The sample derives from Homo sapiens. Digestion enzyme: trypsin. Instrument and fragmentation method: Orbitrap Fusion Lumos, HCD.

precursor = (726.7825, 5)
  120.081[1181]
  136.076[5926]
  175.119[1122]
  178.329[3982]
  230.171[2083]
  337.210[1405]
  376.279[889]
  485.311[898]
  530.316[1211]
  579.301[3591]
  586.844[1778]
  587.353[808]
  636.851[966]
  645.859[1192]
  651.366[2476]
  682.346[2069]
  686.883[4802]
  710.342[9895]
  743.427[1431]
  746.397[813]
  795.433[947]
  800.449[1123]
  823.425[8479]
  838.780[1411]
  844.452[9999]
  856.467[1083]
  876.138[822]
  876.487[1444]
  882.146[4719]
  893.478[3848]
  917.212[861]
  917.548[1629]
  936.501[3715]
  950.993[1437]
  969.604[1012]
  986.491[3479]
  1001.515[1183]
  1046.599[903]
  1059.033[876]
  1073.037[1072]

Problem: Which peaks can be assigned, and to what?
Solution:
ion	m/z
y1 +R	175.119
y6++	337.210
y11++	586.844
y12++ +E	651.366
y13++ +A	686.883
y14++ +I	743.427
y15++ +N	800.449
y17++ +GE	893.478
y18++ +N(deam)	950.993
y19++ +T	1001.515
y20++ +D	1059.033
y22+++ +GK(tmt)	844.452
y23+++ +L	882.146
y24+++ +Y	936.501
b3 +(tmt)-EYG	579.301
b4 +M	710.342
b5 +I	823.425
b6 +Y	986.491
b15++	1073.037
y8-NH3	856.467
a4	682.346
a5	795.433
int. GK(tmt)D	530.316
imm(Y)	136.076
tag ion	230.171

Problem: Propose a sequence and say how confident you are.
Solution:
1. (tmt)-EYGMIYLGK(tmt)DTN(deam)GENIAESLVAEGLATRR (98%)

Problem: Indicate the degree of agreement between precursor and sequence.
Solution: Taking 726.7835 as the calculated m/z, the error equals -1.4 ppm.

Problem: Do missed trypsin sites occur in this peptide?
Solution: The enzyme failed to cut after K9 and R28, giving a count of 2.